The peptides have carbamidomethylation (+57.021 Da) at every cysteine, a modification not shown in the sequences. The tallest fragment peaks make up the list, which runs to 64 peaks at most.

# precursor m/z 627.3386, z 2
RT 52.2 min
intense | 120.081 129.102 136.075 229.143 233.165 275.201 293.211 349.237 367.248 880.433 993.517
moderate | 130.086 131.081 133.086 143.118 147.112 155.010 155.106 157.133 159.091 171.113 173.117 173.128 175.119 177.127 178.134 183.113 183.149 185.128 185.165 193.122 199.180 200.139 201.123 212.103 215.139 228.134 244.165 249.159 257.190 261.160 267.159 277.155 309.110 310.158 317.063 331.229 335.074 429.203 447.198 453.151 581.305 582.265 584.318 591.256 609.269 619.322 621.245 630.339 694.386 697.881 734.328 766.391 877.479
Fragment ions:
120.081: F immonium
129.102: y1-H2O
130.086: y1-NH3
147.112: y1
233.165: a2
261.160: b2
331.229: y3
619.322: y5
766.391: y6
880.433: y7
993.517: y8
Proposed peptide: FLINFCQAIK (99%)
Formula: C59H92N14O14S
Mass error: -0.9 ppm
Bonds covered: 6 of 9
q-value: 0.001
Observed mass: 1252.663 Da
Cleavage: one end was not made by the enzyme
Order taken from the database: F1-L2, C6-Q7, A8-I9

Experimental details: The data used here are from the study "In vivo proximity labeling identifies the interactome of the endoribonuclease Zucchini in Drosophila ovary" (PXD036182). The origin of the sample is Drosophila melanogaster. Experimental condition: material: ovary; genotype: transgenic Zucchini-TurboID; treatment: bait: Zucchini-TurboID; extract: streptavidin-enriched biotinylated peptides. Digested with trypsin. Tandem mass spectra were obtained on Orbitrap Eclipse by means of HCD fragmentation.